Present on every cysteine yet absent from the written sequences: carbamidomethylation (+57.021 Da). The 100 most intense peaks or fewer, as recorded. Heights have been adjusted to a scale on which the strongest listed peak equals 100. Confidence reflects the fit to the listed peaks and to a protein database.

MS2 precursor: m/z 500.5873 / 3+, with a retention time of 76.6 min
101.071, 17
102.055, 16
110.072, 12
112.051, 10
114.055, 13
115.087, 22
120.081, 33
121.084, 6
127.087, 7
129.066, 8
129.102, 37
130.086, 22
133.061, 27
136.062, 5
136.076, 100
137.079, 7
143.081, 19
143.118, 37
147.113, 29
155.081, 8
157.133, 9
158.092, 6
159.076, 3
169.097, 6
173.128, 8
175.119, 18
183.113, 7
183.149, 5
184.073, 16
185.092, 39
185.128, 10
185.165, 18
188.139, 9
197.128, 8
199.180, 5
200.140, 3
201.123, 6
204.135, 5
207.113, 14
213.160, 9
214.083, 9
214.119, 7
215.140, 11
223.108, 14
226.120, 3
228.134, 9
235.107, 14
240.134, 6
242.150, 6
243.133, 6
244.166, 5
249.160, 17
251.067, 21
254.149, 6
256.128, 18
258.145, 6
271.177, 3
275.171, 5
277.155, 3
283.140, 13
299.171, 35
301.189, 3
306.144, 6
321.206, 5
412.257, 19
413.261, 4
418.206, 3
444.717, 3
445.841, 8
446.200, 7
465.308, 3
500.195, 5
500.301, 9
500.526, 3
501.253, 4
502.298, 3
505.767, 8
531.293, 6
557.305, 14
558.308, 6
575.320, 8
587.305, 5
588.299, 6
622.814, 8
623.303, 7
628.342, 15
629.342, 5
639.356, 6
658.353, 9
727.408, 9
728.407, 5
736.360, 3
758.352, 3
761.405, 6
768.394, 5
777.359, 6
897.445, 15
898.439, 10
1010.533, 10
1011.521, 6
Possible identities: {"[+42.0106]-AAAAYIEEHNLQK": "99%"}
Modifications: acetylation on the N-terminus
Formula: C66H102N18O22
Calculated monoisotopic mass: 1498.7416 Da
Mass error: -1.0 ppm
Bond coverage: 11 of 12
Protein: phosphopyruvate hydratase (D9Q98_009541, A0A9D4TFD6)
Taxon: Chlorella vulgaris
Measured neutral mass: 1498.740 Da
Labelled peaks:
147.113: y1
275.171: y2
502.298: y4
639.356: y5
768.394: y6
897.445: y7
1010.533: y8
505.767: y8²⁺
587.305: y9²⁺
622.814: y10²⁺
114.055: b1
185.092: b2
256.128: b3
129.102: y1-H2O
130.086: y1-NH3
258.145: y2-NH3
228.134: a3
214.119: internal AAA
306.144: internal AAY
101.071: imm Q
102.055: imm E
110.072: imm H
136.076: imm Y
137.079: imm Y 13C

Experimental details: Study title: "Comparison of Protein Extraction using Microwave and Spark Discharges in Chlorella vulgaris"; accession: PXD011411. Source species: Chlorella vulgaris. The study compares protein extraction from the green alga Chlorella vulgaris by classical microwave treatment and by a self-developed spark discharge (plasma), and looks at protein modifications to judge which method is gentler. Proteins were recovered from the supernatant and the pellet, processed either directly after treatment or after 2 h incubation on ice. Conditions of this sample: material: whole cells; treatment: spark discharge; extract: pellet; time: directly processed. The proteins were cleaved with trypsin. The instrument was Q Exactive, and the fragmentation method was HCD.